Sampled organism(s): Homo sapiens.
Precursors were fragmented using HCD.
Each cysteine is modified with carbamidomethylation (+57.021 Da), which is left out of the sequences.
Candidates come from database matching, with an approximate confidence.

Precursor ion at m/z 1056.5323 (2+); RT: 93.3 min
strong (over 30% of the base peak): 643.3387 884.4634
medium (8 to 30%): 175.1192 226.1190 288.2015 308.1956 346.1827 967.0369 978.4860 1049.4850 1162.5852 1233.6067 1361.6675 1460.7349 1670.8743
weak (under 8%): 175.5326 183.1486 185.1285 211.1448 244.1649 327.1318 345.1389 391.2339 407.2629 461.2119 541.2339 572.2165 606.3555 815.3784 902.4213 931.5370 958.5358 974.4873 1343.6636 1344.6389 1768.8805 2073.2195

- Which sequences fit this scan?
  TDQPPLVQAIFSGDPEEIR (prob. 0.99)

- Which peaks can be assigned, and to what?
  [(175.1192, "y1"), (183.1486, "PL-CO internal"), (185.1285, "AI internal"), (211.1448, "PL internal"), (226.1190, "QP internal"), (288.2015, "y2"), (308.1956, "PPL internal"), (327.1318, "b3-H2O"), (345.1389, "b3"), (407.2629, "PPLV internal"), (606.3555, "PPLVQA internal"), (643.3387, "y5"), (815.3784, "y7"), (884.4634, "y16(2+)"), (902.4213, "y8"), (1049.4850, "y9"), (1233.6067, "y11"), (1343.6636, "y12-H2O"), (1344.6389, "y12-NH3"), (1361.6675, "y12"), (1460.7349, "y13"), (1670.8743, "y15")]

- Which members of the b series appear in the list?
  b3.

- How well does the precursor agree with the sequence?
  A theoretical m/z of 1056.5340 puts the error at -1.6 ppm.

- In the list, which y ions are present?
  y1, y2, y5, y7, y8, y9, y11, y12, y13, y15 and y16.

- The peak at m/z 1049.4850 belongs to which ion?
  m/z 1049.4850 represents y9, namely the last 9 residues (FSGDPEEIR), charge 1+.